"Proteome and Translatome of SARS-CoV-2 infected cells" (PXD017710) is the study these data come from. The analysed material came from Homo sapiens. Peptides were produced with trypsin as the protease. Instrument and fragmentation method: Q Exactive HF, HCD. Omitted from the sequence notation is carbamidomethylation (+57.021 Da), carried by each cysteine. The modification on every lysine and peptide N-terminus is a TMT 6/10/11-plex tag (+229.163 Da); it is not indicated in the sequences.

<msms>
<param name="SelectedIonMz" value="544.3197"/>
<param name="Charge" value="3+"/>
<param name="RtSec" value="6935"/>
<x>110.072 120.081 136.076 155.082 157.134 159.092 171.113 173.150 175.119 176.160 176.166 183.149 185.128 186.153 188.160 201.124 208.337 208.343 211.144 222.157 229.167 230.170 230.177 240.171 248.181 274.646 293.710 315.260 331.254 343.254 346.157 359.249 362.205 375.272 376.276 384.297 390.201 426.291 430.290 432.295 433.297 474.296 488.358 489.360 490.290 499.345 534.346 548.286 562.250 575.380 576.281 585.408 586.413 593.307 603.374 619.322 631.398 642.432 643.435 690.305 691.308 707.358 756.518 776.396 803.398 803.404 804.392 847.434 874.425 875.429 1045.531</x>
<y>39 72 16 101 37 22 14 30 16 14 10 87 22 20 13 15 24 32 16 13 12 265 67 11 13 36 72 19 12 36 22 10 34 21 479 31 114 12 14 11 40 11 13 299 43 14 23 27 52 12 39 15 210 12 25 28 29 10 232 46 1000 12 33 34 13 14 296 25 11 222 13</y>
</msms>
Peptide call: CWDIALGPLK
Confidence: 99%
Close rivals: none in contention
Elemental formula: C70[13C]8H125N15[15N]2O18S
Mass error: +3.3 ppm
Share of listed intensity explained: 78%
Cleavages seen: 9 of 9
Protein's organism: Homo sapiens
Measured neutral mass: 1629.937 Da
Order not fixed by the main ion series: none
Assigned peaks:
- y1 +K, 376.28
- y2 +L, 489.36
- y3 +P, 586.41
- y3++, 293.71
- y4 +G, 643.44
- y5 +L, 756.52
- b1 +C, 390.20
- b2 +W, 576.28
- b3 +D, 691.31
- b4 +I, 804.39
- b5 +A, 875.43
- b7 +LG, 1045.53
- y1-NH3, 359.25
- a1, 362.21
- a2, 548.29
- a4, 776.40
- a5, 847.43
- internal GP, 155.08
- internal IA-CO, 157.13
- internal LG, 171.11
- internal PL-CO, 183.15
- internal IA, 185.13
- internal PL, 211.14
- W immonium, 159.09
- whole tag, 230.17